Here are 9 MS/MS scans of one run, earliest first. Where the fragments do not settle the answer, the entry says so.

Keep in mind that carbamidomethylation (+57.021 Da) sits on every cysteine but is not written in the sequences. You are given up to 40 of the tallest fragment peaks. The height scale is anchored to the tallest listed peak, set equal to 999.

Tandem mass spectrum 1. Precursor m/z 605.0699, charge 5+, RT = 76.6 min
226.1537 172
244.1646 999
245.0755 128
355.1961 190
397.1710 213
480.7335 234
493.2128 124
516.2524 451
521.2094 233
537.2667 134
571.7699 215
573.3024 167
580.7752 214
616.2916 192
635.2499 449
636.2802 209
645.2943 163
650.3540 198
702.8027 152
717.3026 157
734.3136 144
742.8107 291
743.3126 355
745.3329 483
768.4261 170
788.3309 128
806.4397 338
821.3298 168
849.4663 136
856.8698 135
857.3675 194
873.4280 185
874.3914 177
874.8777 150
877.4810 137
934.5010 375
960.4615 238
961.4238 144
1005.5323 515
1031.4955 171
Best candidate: EGSGAHNWGTFKDDLDEEASKENEEPK as its M+2 isotope [0.90]
PTMs: none
Molecular formula: C127H187N35O51
Marked peaks:
| m/z | ion |
|---|---|
| 244.1646 | y2 |
| 616.2916 | y5 |
| 745.3329 | y6 |
| 873.4280 | y7 |
| 960.4615 | y8 |
| 480.7335 | y8++ |
| 1031.4955 | y9 |
| 516.2524 | y9++ |
| 580.7752 | y10++ |
| 645.2943 | y11++ |
| 702.8027 | y12++ |
| 226.1537 | y2-H2O |
| 355.1961 | y3-H2O |
| 571.7699 | y10-H2O++ |
| 521.2094 | b6-H2O |
| 635.2499 | b7-H2O |
| 821.3298 | b8-H2O |
| 742.8107 | b14-H2O++ |
| 856.8698 | b16-H2O++ |
| 245.0755 | int DE |
| 743.3126 | b14-H2O++ isotope |
| 857.3675 | b16-H2O++ isotope |

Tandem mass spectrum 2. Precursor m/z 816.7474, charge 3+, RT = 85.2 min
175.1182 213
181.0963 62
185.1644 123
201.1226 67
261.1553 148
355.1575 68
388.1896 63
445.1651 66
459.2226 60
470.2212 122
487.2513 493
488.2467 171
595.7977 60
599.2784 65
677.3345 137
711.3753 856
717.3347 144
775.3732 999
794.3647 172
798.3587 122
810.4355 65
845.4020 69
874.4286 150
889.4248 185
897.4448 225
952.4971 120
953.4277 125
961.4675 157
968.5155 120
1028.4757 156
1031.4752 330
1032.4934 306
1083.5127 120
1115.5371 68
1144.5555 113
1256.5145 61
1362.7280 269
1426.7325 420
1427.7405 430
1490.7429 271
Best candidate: GSQGDVTSLKPTLMASVPQIM[+15.9949]DR as its M+1 isotope [0.90]
PTMs: oxidation on M21
Molecular formula: C102H175N29O36S2
Marked peaks:
| m/z | ion |
|---|---|
| 175.1182 | y1 |
| 775.3732 | y6 |
| 388.1896 | y6++ |
| 961.4675 | y8 |
| 952.4971 | y17++ |
| 445.1651 | b5 |
| 845.4020 | b9 |
| 487.2513 | b10++ |
| 711.3753 | y6-CH4SO |
| 968.5155 | y9-CH4SO |

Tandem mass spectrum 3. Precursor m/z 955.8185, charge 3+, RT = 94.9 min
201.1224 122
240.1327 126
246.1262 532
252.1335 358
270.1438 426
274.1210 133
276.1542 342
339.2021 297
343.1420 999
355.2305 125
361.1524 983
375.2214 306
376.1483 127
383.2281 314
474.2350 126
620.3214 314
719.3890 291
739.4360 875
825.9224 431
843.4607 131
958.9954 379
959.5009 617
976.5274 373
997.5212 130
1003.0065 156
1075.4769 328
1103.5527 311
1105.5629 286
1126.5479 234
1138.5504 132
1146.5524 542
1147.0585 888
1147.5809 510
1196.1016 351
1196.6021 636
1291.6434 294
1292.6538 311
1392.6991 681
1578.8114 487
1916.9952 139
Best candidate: LSCIVSSNSPIQSVTWEKEVGSTVEK as its M+1 isotope [0.85] or LSCIVSSN[+0.9840]SPIQSVTWEKEVGSTVEK [0.10]
The extra dalton could be deamidation or an isotope peak.
PTMs: only the fixed ones
Molecular formula: C123H202N32O44S
Marked peaks, taking the likeliest candidate:
| m/z | ion |
|---|---|
| 276.1542 | y2 |
| 375.2214 | y3 |
| 620.3214 | y6 |
| 719.3890 | y7 |
| 976.5274 | y9 |
| 1105.5629 | y10 |
| 1291.6434 | y11 |
| 1392.6991 | y12 |
| 1916.9952 | y17 |
| 958.9954 | y17++ |
| 1196.1016 | y22++ |
| 201.1224 | b2 |
| 361.1524 | b3 |
| 474.2350 | b4 |
| 959.5009 | y9-NH3 |
| 343.1420 | b3-H2O |
| 246.1262 | int CI-CO |
| 274.1210 | int CI |
| 339.2021 | int PIQ |
| 1196.6021 | y22++ isotope |
| 1292.6538 | y11 isotope |

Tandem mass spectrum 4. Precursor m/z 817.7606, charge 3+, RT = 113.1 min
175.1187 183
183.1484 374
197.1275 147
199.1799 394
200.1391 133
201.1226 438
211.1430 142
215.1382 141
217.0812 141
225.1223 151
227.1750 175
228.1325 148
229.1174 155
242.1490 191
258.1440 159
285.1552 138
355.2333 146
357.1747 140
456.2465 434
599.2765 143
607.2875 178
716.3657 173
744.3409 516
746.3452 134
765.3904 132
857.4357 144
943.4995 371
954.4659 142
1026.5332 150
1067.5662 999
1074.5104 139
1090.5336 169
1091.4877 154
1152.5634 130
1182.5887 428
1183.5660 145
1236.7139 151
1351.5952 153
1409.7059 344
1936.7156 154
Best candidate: IIQESEIDINIDPILHTACQK as its M+1 isotope [0.90]
PTMs: only the fixed ones
Molecular formula: C106H176N28O36S
Marked peaks:
| m/z | ion |
|---|---|
| 607.2875 | y5 |
| 744.3409 | y6 |
| 857.4357 | y7 |
| 1067.5662 | y9 |
| 1182.5887 | y10 |
| 1409.7059 | y12 |
| 227.1750 | b2 |
| 355.2333 | b3 |
| 1152.5634 | b20++ |
| 258.1440 | y2-NH3 |
| 199.1799 | a2 |
| 183.1484 | int PI-CO |
| 200.1391 | int IN-CO |
| 201.1226 | int ID-CO |
| 211.1430 | int PI |
| 217.0812 | int ES |
| 228.1325 | int IN |
| 229.1174 | int ID |
| 242.1490 | int IQ |
| 456.2465 | int IDIN |

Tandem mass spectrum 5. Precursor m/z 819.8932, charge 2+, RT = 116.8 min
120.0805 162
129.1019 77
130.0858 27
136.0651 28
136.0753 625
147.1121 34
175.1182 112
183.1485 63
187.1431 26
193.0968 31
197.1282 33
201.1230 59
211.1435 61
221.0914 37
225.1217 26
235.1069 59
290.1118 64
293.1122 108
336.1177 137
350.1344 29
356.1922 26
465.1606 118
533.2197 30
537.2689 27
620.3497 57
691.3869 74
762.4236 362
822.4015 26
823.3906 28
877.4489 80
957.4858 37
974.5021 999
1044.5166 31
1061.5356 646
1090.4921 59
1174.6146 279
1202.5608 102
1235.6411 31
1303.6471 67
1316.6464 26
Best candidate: N[+0.9840]GYELSPDAAANFIR [0.98]
PTMs: deamidation on N1
Molecular formula: C72H107N19O25
Marked peaks:
| m/z | ion |
|---|---|
| 175.1182 | y1 |
| 620.3497 | y5 |
| 691.3869 | y6 |
| 762.4236 | y7 |
| 877.4489 | y8 |
| 974.5021 | y9 |
| 1061.5356 | y10 |
| 1174.6146 | y11 |
| 336.1177 | b3 |
| 465.1606 | b4 |
| 1044.5166 | y10-NH3 |
| 193.0968 | int GY-CO |
| 201.1230 | int LS |
| 221.0914 | int GY |
| 293.1122 | int YE |
| 350.1344 | int GYE |
| 120.0805 | imm(F) |
| 136.0753 | imm(Y) |

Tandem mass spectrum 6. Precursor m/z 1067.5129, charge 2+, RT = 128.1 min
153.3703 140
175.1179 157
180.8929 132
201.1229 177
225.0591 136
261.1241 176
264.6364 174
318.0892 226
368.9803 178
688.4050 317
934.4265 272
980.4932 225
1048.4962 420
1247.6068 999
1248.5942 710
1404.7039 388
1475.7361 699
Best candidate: VSDDLEAGVSLNWAAGSN[+0.9840]ATR [0.70]
Marked peaks:
| m/z | ion |
|---|---|
| 175.1179 | y1 |
| 934.4265 | y9 |
| 1048.4962 | y10 |
| 1248.5942 | y12 |
| 1404.7039 | y14 |
| 1475.7361 | y15 |
| 201.1229 | int SL |

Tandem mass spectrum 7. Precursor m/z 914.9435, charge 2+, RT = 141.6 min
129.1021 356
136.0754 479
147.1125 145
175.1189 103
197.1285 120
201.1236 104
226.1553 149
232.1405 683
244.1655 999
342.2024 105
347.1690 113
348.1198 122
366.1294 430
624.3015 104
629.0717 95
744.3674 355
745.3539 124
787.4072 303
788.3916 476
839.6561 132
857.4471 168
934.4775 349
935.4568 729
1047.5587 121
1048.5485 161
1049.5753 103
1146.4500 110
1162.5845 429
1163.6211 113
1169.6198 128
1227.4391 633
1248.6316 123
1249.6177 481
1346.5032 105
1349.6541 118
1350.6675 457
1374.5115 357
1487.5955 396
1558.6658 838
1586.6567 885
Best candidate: YSDLTSNLFGALAEN[+0.9840]GR [0.99]
PTMs: deamidation on N15
Molecular formula: C79H121N21O29
Marked peaks:
| m/z | ion |
|---|---|
| 175.1189 | y1 |
| 232.1405 | y2 |
| 347.1690 | y3 |
| 788.3916 | y8 |
| 935.4568 | y9 |
| 1048.5485 | y10 |
| 1162.5845 | y11 |
| 1249.6177 | y12 |
| 1350.6675 | y13 |
| 366.1294 | b3 |
| 348.1198 | b3-H2O |
| 136.0754 | imm(Y) |

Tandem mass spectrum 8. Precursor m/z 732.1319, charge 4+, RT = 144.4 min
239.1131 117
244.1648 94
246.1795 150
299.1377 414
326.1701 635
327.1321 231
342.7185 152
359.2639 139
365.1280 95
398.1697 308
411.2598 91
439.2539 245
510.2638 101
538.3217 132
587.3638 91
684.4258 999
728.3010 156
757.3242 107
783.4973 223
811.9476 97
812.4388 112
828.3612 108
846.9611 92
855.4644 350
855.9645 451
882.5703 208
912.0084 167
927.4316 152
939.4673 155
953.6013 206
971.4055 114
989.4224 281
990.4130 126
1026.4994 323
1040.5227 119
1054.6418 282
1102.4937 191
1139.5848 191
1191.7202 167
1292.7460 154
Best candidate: YYALCGFGGLLSCGITHTAVVPLDLVK as its M+1 isotope [0.99]
PTMs: only the fixed ones
Molecular formula: C134H210N32O37S2
Marked peaks:
| m/z | ion |
|---|---|
| 246.1795 | y2 |
| 359.2639 | y3 |
| 684.4258 | y6 |
| 342.7185 | y6++ |
| 783.4973 | y7 |
| 882.5703 | y8 |
| 953.6013 | y9 |
| 1054.6418 | y10 |
| 1191.7202 | y11 |
| 1292.7460 | y12 |
| 811.9476 | y15++ |
| 855.4644 | y16++ |
| 912.0084 | y17++ |
| 327.1321 | b2 |
| 398.1697 | b3 |
| 728.3010 | b6 |
| 989.4224 | b9 |
| 1102.4937 | b10 |
| 587.3638 | y11-H2O++ |
| 846.9611 | y16-NH3++ |
| 971.4055 | b9-H2O |
| 299.1377 | a2 |
| 239.1131 | int TH |
| 326.1701 | int PLD |
| 365.1280 | int CGF |
| 439.2539 | int PLDL |
| 538.3217 | int PLDLV |
| 855.9645 | y16++ isotope |

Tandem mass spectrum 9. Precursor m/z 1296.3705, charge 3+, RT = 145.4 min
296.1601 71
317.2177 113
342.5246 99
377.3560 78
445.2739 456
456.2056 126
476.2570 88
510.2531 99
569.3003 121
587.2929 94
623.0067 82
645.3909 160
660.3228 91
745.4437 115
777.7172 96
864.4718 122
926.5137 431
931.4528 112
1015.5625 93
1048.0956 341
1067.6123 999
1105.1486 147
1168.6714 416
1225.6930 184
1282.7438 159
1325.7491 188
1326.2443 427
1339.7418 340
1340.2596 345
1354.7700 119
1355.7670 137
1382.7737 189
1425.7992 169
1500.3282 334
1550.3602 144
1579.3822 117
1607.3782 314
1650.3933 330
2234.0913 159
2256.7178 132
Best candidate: LGTSDLSGGTFSLSNIGAIGGTYARPVILPPEVSIGALGK as its M+1 isotope [0.85] or LGTSDLSGGTFSLSN[+0.9840]IGAIGGTYARPVILPPEVSIGALGK [0.05]
The extra dalton could be deamidation or an isotope peak.
PTMs: none
Molecular formula: C174H285N45O55
Marked peaks, taking the likeliest candidate:
| m/z | ion |
|---|---|
| 317.2177 | y3 |
| 445.2739 | y5 |
| 645.3909 | y7 |
| 1067.6123 | y11 |
| 745.4437 | y15++ |
| 1048.0956 | y21++ |
| 1168.6714 | y24++ |
| 1325.7491 | y27++ |
| 1425.7992 | y29++ |
| 1650.3933 | y34++ |
| 587.2929 | b6 |
| 456.2056 | b5-H2O |
| 569.3003 | b6-H2O |
| 510.2531 | int PPEVS |
| 1326.2443 | y27++ isotope |

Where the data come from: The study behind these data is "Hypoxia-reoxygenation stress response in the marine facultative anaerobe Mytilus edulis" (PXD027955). Organism(s): Mytilus edulis. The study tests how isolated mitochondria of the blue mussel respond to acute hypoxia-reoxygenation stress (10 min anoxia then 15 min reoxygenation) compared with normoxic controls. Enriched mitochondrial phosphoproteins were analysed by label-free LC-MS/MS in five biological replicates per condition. The sample: material: digestive gland mitochondria; extract: phosphoprotein enrichment; treatment: normoxic control. Protein cleavage by trypsin. Spectra from Q Exactive.